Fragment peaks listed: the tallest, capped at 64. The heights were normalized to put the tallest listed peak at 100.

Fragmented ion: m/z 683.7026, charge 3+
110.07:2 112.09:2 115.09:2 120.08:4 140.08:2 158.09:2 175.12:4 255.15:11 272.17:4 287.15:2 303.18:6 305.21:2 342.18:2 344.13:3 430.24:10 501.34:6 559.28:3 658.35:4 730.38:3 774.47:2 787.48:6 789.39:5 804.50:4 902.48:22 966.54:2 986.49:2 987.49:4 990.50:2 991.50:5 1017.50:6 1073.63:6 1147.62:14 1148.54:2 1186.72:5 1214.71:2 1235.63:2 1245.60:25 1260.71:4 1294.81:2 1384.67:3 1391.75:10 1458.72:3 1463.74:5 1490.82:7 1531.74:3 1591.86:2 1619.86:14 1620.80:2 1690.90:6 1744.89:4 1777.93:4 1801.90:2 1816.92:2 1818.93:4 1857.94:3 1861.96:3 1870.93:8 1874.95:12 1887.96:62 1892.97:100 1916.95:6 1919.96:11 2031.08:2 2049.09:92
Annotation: 175.12 y1, 272.17 y2, 430.24 y4, 559.28 y5, 658.35 y6, 789.39 y7, 902.48 y8, 1017.50 y9, 1148.54 y10, 1245.60 y11, 501.34 b2, 804.50 b4, 1147.62 b7, 1260.71 b8, 1391.75 b9, 1490.82 b10, 1619.86 b11, 1690.90 b12, 1777.93 b13, 158.09 y1-NH3, 255.15 y2-NH3, 342.18 y3-NH3, 1384.67 y12-NH3, 1531.74 y13-NH3, 787.48 b4-NH3, 1857.94 b14-NH3, 1591.86 a11, 2049.09 prec, 344.13 internal PMD, 112.09 R-NH3 immonium, 120.08 F immonium, 305.21 tag ion
Top hit: [+304.2071]-PVFRPMDLMVEASPR
Certainty: firm
Elemental formula: C85[13C]7H150N22[15N]2O24S2
Theoretical neutral mass: 2048.0872 Da
Precursor error: -0.6 ppm
Share of listed intensity explained: 51%
Backbone bonds with an ion: 12 of 14
Protein: Serine/threonine-protein phosphatase 2A 55 kDa regulatory subunit B alpha isoform (Ppp2r2a, P36876)
Precursor neutral mass: 2048.086 Da

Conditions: Sample origin: Rattus norvegicus. Proteins were digested with trypsin. Source instrument: Q Exactive HF.